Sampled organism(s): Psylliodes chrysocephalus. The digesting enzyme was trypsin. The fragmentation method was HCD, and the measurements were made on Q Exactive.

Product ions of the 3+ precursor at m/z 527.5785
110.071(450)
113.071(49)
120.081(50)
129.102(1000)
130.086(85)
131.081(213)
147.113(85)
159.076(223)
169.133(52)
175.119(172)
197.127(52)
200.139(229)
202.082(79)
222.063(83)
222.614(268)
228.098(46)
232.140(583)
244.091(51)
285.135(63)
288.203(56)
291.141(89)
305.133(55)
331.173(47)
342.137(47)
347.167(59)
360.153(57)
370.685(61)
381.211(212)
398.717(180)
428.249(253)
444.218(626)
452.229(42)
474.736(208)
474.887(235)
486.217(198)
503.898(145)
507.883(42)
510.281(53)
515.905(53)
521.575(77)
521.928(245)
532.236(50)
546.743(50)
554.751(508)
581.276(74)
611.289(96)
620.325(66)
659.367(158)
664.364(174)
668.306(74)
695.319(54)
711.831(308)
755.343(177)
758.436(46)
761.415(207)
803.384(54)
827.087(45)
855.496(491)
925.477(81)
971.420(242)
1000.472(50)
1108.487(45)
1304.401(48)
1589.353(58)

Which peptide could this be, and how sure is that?
ASSNIHFENHPDGR, probability 0.99

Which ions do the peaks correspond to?
immonium H	110.071
immonium F	120.081
a2	131.081
b2	159.076
y1	175.119
internal SN	202.082
y4++	222.614
b3-H2O	228.098
y2	232.140
internal EN	244.091
internal HF	285.135
y5++	291.141
b4-H2O	342.137
y3	347.167
b4	360.153
y4	444.218
y12+++	474.887
y8++	486.217
y13+++	503.898
p-H2O+++	521.575
y9++	554.751
y5	581.276
y10++	611.289
y11++	668.306
y6	695.319
y12++	711.831
y13++	755.343
y8	971.420
y9	1108.487